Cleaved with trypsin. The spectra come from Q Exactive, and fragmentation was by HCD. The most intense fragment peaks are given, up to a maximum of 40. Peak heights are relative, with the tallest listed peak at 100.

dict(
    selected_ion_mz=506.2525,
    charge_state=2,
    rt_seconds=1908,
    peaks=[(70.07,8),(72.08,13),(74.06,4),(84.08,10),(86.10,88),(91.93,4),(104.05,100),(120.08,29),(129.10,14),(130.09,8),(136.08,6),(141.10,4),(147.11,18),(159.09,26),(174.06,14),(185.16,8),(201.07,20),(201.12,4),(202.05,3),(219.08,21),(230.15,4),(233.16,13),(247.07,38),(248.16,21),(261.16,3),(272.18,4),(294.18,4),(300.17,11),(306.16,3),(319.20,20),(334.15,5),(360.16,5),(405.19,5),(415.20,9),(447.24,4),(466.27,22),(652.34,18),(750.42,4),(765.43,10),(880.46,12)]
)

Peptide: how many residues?
The peptide has 8 residues.

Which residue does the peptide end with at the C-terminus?
Residue: lysine (K).

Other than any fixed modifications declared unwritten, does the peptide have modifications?
Nope.

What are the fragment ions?
74.06 immonium T, 84.08 immonium K-NH3, 86.10 immonium L/I, 104.05 immonium M, 120.08 immonium F, 129.10 y1-H2O, 130.09 y1-NH3, 147.11 y1, 159.09 immonium W, 219.08 a2, 230.15 y2-H2O, 247.07 b2, 248.16 y2, 272.18 int(LW-CO), 300.17 int(LW), 306.16 int(WF-CO), 319.20 y3, 334.15 int(WF), 360.16 b3, 405.19 int(WFA), 415.20 int(DLW), 447.24 int(LWF), 466.27 y4, 652.34 y5, 765.43 y6, 880.46 y7

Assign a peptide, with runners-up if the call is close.
MDLWFATK [0.99]